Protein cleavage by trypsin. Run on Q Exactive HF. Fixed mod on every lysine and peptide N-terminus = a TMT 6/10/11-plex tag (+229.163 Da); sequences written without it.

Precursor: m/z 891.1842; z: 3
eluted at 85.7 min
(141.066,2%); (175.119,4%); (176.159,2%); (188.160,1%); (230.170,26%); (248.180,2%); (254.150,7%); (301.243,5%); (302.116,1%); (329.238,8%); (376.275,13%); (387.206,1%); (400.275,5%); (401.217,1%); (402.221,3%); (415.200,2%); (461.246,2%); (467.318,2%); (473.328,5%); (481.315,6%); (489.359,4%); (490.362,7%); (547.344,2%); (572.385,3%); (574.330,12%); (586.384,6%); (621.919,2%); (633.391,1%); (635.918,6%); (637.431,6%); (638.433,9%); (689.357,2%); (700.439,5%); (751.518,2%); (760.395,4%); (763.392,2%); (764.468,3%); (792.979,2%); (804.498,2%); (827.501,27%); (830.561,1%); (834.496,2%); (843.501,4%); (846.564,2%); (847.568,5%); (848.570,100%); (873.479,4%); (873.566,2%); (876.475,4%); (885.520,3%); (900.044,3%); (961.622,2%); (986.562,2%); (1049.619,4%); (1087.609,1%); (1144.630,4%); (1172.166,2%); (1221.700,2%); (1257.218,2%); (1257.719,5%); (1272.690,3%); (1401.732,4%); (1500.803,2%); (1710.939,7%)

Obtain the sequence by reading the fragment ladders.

Precursor record: m/z 891.1842 | charge 3+ | neutral mass 2670.531 Da.

For the y series, read from the C-terminus and start from water plus a proton (19.018):
y1 175.119: +156.101 = R
y(n) 461.246: +286.127 = a gap, left open
y(n) 574.330: +113.084 = L/I
y(n) 689.357: +115.027 = D
y(n) 760.395: +71.038 = A
y(n) 873.479: +113.084 = L/I
y(n) 986.562: +113.083 = L/I
y(n) 1087.609: +101.047 = T
y(n) 1144.630: +57.021 = G
y(n) 1272.690: +128.060 = Q
y(n) 1401.732: +129.042 = E
y(n) 1500.803: +99.071 = V
y(n) 1710.939: +210.136 = possibly L/I + P
Subtract the last y ion from the whole peptide (MH+): 960.60 = a gap, left open

b series read N-terminus first; origin at a proton (1.007):
b1 329.238: +328.231 = V with the terminal +229.16
b2 400.275: +71.037 = A
b3 547.344: +147.069 = F
b5 961.622: +414.278 = possibly G + K(+229.16)

Combined: VAF{414.278}{210.136}VEQGTLLADL{286.127}R. These steps give only the mass of each gap. Read L as L or I.

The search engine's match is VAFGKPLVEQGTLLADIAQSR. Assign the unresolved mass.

- GK[TMT6plex]: calculated 414.279, observed 414.278
- PL: calculated 210.137, observed 210.136
- AQS: calculated 286.128, observed 286.127
The whole peptide comes to 2670.547 Da, against 2670.531 measured.

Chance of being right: 0.99
Peaks accounted for: 175.119 y1+, 230.170 whole tag, 301.243 a1+, 329.238 b1+, 400.275 b2+, 461.246 y4+, 481.315 b5++, 547.344 b3+, 574.330 y5+, 586.384 b7++, 633.391 internal AFGK, 635.918 b8++, 689.357 y6+, 700.439 b9++, 760.395 y7+, 764.468 b10++, 792.979 b11++, 834.496 b12-H2O++, 843.501 b12++, 873.479 y8+, 885.520 parent-NH3+++, 900.044 b13++, 961.622 b5+, 986.562 y9+, 1049.619 b16++, 1087.609 y10+, 1144.630 y11+, 1172.166 y20++, 1272.690 y12+, 1401.732 y13+, 1500.803 y14+, 1710.939 y16+